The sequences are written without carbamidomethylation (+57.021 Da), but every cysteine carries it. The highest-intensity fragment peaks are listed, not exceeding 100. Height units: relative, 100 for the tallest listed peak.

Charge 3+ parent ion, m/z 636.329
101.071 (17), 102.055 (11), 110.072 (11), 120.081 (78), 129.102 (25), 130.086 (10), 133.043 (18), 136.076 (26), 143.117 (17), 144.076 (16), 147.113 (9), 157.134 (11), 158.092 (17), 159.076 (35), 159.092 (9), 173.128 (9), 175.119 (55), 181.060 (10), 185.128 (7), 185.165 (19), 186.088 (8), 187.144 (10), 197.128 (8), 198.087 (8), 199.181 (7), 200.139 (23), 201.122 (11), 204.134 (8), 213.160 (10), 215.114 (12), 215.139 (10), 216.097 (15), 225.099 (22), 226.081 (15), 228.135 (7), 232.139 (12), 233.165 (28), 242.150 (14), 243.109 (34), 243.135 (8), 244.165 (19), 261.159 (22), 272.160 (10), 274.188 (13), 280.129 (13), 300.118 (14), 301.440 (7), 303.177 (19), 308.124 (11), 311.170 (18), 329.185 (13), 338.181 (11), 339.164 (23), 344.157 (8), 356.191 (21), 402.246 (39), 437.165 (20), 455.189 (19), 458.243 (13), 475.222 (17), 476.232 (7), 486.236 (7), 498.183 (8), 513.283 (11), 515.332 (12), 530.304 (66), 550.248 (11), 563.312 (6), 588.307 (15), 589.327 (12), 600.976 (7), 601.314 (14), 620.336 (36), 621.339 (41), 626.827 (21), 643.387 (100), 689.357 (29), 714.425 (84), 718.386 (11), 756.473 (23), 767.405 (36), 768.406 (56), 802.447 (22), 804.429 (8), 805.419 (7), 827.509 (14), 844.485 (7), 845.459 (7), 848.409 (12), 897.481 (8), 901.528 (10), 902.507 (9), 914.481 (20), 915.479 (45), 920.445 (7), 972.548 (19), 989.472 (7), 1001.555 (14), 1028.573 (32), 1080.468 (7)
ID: FLSQIESDCLALQQVR (0.99)
PTMs: only the fixed ones | Monoisotopic mass: 1905.9618 Da | Explained intensity: 34% | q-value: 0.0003 | Species: Equus caballus | Observed mass: 1905.965 Da | Stretches of unproven order: F1-L2, S3-I5, E6-D8
Ions assigned: 175.119: y1, 274.188: y2, 402.246: y3, 530.304: y4, 643.387: y5, 714.425: y6, 827.509: y7, 261.159: b2, 589.327: b5, 920.445: b8, 1080.468: b9, 158.092: y1-NH3, 513.283: y4-NH3, 458.243: b4-H2O, 233.165: a2, 356.191: int QQV, 101.071: Q immonium, 102.055: E immonium, 120.081: F immonium, 133.043: C(cam) immonium

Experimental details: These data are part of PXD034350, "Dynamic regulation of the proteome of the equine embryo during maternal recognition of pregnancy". organism=Equus caballus. The study examines how the proteome and transcriptome of the equine embryo change during maternal recognition of pregnancy. Embryos were collected by uterine flushing from mares on days 10 to 13 after ovulation, and proteins were compared mainly between small (≤5 mm) and large (≥7 mm) embryos. The sample: material: embryo (conceptus). enzyme=trypsin. How were the spectra acquired? On Q Exactive HF, using HCD.